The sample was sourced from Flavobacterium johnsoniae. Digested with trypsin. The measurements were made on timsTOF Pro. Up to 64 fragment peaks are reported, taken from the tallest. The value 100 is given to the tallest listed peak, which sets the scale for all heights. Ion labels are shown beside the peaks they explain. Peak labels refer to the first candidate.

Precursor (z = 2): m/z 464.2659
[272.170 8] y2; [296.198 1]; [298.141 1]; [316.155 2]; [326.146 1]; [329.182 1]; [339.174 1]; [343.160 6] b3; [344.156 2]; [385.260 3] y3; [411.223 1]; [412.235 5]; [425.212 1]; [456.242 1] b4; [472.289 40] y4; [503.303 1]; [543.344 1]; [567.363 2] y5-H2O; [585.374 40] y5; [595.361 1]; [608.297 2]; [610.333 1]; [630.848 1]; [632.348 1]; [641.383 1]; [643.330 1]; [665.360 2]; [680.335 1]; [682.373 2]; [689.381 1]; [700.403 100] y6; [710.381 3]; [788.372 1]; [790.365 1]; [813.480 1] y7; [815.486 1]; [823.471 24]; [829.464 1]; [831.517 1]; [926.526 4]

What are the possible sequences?
* NIDISIPR | near certain

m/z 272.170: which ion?
m/z 272.170 is due to y2, that is, the last 2 residues (PR), charge 1+.

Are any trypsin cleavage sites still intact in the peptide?
None present.

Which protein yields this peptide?
UvrABC system protein A (BKM63_21685, A0A1J7CK40), residues 20 to 27 (shared; other genes: 1).